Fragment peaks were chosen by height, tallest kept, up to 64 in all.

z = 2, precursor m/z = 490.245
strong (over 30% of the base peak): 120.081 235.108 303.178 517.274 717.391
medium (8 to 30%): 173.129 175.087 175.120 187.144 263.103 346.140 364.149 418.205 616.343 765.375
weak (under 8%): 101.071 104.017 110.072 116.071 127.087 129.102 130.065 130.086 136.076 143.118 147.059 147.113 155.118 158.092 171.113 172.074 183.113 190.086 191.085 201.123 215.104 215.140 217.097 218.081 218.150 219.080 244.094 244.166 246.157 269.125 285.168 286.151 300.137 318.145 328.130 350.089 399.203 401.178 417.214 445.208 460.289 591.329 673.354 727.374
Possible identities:
1) DFTVVDQR: 99%
Chemical formula: C42H66N12O15
Theoretical neutral mass: 978.4771 Da
Matched intensity: 76%
Cleavages seen: 6 of 7
Protein: GTP pyrophosphokinase YjbM (yjbM, O31611)
Residues: 98-105
Protein's organism: Bacillus subtilis
Measured neutral mass: 978.475 Da
Marked peaks: 101.07 = imm. Q, 120.08 = imm. F, 158.09 = y(1)-NH3+, 173.13 = int(TV-CO), 175.12 = y(1)+, 183.11 = int(TV-H2O), 201.12 = int(TV), 215.10 = int(VD), 235.11 = a(2)+, 244.09 = int(DQ), 263.10 = b(2)+, 285.17 = y(2)-H2O+, 286.15 = y(2)-NH3+, 303.18 = y(2)+, 346.14 = b(3)-H2O+, 364.15 = b(3)+, 401.18 = y(3)-NH3+, 418.21 = y(3)+, 445.21 = b(4)-H2O+, 517.27 = y(4)+, 616.34 = y(5)+, 717.39 = y(6)+

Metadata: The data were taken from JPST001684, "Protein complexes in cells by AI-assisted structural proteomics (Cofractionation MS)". Source species: Bacillus subtilis subsp. subtilis str. 168. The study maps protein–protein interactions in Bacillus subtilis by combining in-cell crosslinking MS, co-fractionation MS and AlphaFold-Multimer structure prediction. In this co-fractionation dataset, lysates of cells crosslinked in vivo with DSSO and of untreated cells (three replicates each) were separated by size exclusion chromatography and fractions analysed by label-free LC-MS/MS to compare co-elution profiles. Experimental condition: strain: 168. Proteolysis was carried out with trypsin. For these measurements the instrument was Q Exactive.